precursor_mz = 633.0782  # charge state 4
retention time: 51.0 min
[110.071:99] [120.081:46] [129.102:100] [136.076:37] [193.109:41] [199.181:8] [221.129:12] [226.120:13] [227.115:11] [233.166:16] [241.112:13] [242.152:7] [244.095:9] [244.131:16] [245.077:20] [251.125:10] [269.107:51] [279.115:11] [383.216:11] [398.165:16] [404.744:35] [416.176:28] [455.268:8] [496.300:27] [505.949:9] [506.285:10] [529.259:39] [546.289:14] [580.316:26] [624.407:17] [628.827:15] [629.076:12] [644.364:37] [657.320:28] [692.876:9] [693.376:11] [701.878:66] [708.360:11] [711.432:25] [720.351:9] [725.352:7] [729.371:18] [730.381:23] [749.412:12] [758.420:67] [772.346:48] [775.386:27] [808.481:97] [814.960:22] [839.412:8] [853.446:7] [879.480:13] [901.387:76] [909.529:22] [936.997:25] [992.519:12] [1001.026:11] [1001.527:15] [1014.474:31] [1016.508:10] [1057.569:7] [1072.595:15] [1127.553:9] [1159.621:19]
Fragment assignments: H immonium = 110.071; F immonium = 120.081; Y immonium = 136.076; y2 = 227.115; a2 = 241.112; int. LQ = 242.152; int. QD = 244.095; int. DK = 244.131; int. DE = 245.077; b2 = 269.107; int. MF = 279.115; y3 = 383.216; b3-H2O = 398.165; y7^2+ = 404.744; b3 = 416.176; y8^2+ = 455.268; y4 = 496.300; y13^3+ = 505.949; y13^3+ iso1 = 506.285; b4 = 529.259; y10^2+ = 580.316; p-NH3^4+ = 628.827; p-NH3^4+ iso1 = 629.076; y11^2+ = 644.364; b5 = 657.320; y12-H2O^2+ = 692.876; y12-H2O^2+ iso1 = 693.376; y12^2+ = 701.878; y6 = 711.432; b12-H2O^2+ = 720.351; y13-H2O^2+ = 749.412; y13^2+ = 758.420; b6 = 772.346; y7 = 808.481; y14^2+ = 814.960; y15^2+ = 879.480; b7 = 901.387; y8 = 909.529; y16^2+ = 936.997; y17-NH3^2+ = 992.519; y17^2+ = 1001.026; y17^2+ iso1 = 1001.527; b8 = 1014.474; y18^2+ = 1057.569; y9 = 1072.595; b9 = 1127.553; y10 = 1159.621
Assignment: HMFLQDEIIDKSYTPSKIRHA
Posterior probability: 0.99
Mods: none | Molecular formula: C113H177N31O33S | Taxon: Homo sapiens

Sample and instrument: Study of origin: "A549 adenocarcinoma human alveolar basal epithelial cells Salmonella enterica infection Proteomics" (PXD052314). The study's record names Escherichia coli and Homo sapiens. Recorded for this sample: strain: A549; material: cells. A protease was not used on the sample before the peptides were measured. For these measurements the instrument was Orbitrap Exploris 480 and fragmentation was done by HCD.